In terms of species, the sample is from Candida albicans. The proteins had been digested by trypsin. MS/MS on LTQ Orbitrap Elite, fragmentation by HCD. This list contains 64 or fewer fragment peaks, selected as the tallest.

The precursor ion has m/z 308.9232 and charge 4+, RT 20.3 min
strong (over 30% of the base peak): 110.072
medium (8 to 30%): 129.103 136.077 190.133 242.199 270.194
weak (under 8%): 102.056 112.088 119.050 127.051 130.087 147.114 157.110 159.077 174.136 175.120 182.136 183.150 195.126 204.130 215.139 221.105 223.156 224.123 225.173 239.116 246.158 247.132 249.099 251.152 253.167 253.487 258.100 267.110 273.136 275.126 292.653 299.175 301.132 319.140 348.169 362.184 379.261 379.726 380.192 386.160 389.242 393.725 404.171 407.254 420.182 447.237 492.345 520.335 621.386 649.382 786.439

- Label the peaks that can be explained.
  147.114 y1 +K; 447.237 y3 +HY; 224.123 y3^2; 292.653 y4^2 +H; 270.194 b2 +RL; 407.254 b3 +H; 204.130 b3^2; 520.335 b4 +L; 649.382 b5 +E; 786.439 b6 +H; 393.725 b6^2; 129.103 y1-18; 130.087 y1-17; 348.169 y5-18^2; 253.167 b2-17; 389.242 b3-18; 195.126 b3-18^2; 242.199 a2; 379.261 a3; 492.345 a4; 621.386 a5; 223.156 internal LH-28; 239.116 internal EH-28; 247.132 internal HH-28; 249.099 internal EH-18; 251.152 internal LH; 267.110 internal EH; 273.136 internal HY-28; 275.126 internal HH; 301.132 internal HY; 386.160 internal EHH-18; 404.171 internal EHH; 102.056 imm E; 110.072 imm H; 112.088 imm R-17; 136.077 imm Y

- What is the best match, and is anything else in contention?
  RLHLEHHYK, 0.99

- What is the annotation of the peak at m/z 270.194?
  The ion b2 gives the peak at m/z 270.194; it corresponds to the first 2 residues (RL), charge 1+.

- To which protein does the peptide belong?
  Ceramide very long chain fatty acid hydroxylase (SCS7, Q5A668), residues 341 to 349.